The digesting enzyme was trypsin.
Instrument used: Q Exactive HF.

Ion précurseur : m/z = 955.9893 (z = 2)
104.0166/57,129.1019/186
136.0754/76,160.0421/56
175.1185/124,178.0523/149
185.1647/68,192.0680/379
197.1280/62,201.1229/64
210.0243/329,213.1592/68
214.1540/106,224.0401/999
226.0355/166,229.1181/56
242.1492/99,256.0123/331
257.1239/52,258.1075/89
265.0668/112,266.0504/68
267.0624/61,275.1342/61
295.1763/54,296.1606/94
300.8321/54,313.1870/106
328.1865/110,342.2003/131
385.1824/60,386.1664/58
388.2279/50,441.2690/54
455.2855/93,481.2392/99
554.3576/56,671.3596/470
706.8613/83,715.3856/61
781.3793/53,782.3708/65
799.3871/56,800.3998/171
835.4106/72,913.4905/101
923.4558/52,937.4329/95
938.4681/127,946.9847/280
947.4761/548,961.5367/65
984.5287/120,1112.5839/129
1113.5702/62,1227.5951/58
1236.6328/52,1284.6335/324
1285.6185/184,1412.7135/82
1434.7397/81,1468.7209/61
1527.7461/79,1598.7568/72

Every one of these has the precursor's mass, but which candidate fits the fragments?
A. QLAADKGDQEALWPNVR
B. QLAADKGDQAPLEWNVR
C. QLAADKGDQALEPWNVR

C, peptide QLAADKGDQALEPWNVR.

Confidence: high, 99%
Peak assignments: 175.1185 [y1], 214.1540 [a2], 242.1492 [b2], 258.1075 [int. AAD], 295.1763 [b3-H2O], 296.1606 [b3-NH3], 313.1870 [b3], 388.2279 [y3], 481.2392 [b5-H2O], 671.3596 [y5], 706.8613 [y12²⁺], 781.3793 [b8-H2O], 782.3708 [b8-NH3], 799.3871 [b8], 800.3998 [y6], 835.4106 [y15²⁺], 913.4905 [y7], 946.9847 [precursor-H2O²⁺], 947.4761 [precursor-NH3²⁺], 984.5287 [y8], 1112.5839 [y9], 1227.5951 [y10], 1284.6335 [y11], 1412.7135 [y12], 1527.7461 [y13], 1598.7568 [y14]